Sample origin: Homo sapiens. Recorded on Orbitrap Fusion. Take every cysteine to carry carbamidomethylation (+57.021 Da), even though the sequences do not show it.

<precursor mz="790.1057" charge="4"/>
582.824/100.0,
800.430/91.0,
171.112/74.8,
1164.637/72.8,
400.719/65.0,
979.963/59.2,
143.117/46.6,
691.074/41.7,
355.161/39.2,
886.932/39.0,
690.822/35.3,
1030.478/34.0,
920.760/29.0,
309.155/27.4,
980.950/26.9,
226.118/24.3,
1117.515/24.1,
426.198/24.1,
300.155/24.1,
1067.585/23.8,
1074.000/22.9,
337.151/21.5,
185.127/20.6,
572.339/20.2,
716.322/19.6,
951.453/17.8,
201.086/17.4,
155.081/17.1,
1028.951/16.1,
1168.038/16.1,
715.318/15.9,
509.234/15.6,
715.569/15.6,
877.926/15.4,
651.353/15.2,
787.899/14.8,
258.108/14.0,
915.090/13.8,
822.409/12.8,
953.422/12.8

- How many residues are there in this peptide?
  Residues: 30.

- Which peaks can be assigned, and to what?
  143.117,a2
155.081,internal PG
171.112,b2
185.127,y1
201.086,internal AE
226.118,internal PGA
258.108,internal GAE
300.155,b3
355.161,internal AEPG
400.719,y6++
426.198,internal PGAEA
572.339,y4
582.824,y10++
651.353,y11++
715.318,y27++++
715.569,y27++++ isotope
787.899,y14++
800.430,y6
822.409,y15-H3PO4++
886.932,y16-H3PO4++
951.453,y17-H3PO4++
953.422,y27+++
979.963,y18-H3PO4++
1028.951,y18++
1067.585,y9
1074.000,y20-H3PO4++
1117.515,y21-H3PO4++
1164.637,y10
1168.038,y22-H3PO4++

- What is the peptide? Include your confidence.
  VAEPGAEATSSTGEES(ph)GSEHPPAVPMHNK(+8)R(+10)
How sure: 0.90
Could also be: VAEPGAEATSSTGEESGS(ph)EHPPAVPMHNK(+8)R(+10) (0.10)